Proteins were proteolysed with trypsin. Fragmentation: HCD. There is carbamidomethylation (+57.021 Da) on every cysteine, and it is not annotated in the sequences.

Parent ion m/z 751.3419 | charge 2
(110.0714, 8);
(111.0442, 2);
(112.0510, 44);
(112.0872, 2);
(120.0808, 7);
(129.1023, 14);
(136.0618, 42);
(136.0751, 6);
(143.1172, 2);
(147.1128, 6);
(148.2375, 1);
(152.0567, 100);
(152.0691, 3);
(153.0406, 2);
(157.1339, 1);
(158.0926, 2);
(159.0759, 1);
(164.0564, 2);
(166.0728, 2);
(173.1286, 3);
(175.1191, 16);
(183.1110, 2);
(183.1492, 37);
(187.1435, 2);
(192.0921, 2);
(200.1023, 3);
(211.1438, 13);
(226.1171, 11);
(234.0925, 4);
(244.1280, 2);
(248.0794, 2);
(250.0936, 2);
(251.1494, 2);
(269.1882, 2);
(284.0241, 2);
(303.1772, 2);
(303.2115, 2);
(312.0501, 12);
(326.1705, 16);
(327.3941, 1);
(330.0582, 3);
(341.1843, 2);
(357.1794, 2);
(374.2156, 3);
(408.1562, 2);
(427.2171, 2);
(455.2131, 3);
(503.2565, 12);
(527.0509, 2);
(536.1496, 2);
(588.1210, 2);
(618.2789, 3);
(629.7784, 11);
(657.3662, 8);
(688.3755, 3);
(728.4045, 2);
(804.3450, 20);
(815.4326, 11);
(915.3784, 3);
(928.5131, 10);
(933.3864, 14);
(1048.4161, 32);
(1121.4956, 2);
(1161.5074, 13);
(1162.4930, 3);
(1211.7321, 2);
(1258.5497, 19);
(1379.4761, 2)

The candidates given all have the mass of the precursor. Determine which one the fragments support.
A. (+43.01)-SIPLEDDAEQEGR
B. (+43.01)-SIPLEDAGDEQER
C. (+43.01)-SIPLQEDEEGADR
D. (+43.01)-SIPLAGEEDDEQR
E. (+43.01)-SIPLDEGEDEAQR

Selected: E, (+43.01)-SIPLDEGEDEAQR. Match counts for b and y ions: 9 for A, 8 for B, 7 for C, 8 for D and 13 for E.

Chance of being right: 99%
Assigned peaks:
| m/z | ion |
|---|---|
| 175.1191 | y1 |
| 303.1772 | y2 |
| 374.2156 | y3 |
| 503.2565 | y4 |
| 618.2789 | y5 |
| 804.3450 | y7 |
| 933.3864 | y8 |
| 1048.4161 | y9 |
| 1161.5074 | y10 |
| 1258.5497 | y11 |
| 629.7784 | y11++ |
| 244.1280 | b2 |
| 341.1843 | b3 |
| 158.0926 | y1-NH3 |
| 915.3784 | y8-H2O |
| 226.1171 | b2-H2O |
| 326.1705 | internal-PLD |
| 455.2131 | internal-PLDE |
| 112.0872 | Imm-R-NH3 |